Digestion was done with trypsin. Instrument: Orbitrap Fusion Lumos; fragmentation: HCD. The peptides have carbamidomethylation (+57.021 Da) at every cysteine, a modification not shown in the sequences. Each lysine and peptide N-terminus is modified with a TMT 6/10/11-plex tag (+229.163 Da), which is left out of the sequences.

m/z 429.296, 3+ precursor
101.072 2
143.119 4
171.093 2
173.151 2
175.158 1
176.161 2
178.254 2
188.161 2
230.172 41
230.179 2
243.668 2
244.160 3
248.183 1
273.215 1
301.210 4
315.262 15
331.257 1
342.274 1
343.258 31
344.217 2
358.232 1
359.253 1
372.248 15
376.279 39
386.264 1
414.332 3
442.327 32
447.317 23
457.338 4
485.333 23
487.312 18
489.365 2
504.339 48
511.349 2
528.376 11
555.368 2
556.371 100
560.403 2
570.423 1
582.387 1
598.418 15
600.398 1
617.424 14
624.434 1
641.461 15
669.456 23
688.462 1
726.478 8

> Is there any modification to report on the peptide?
Modifications to report: none.

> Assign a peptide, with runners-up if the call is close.
AAILAGLAK
Confidence: confident, 99%
Competing matches: none found

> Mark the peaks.
y1	376.279
y2	447.317
y3	560.403
y4	617.424
y5	688.462
b1	301.210
b2	372.248
b3	485.333
b4	598.418
b5	669.456
b6	726.478
y1-NH3	359.253
y4-NH3	600.398
a1	273.215
a3	457.338
a4	570.423
a5	641.461
cleaved tag	230.172

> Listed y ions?
y1, y2, y3, y4 and y5.

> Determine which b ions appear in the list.
b1, b2, b3, b4, b5 and b6.

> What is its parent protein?
ParB-like partition protein (Dhaf_4953, B8G0K9), residues 85 to 93.

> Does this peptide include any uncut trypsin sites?
None present.